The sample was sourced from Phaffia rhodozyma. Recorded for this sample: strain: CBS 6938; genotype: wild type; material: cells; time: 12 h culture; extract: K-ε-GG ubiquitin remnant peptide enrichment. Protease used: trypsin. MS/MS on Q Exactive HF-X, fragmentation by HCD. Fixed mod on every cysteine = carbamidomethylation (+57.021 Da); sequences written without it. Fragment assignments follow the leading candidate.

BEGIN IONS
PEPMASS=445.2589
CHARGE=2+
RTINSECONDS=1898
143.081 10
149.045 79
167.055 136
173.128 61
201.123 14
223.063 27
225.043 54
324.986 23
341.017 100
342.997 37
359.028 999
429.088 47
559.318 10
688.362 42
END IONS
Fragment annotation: no ion series assigned
ID: TGATGTLLR, 60%; alternatively other, 40%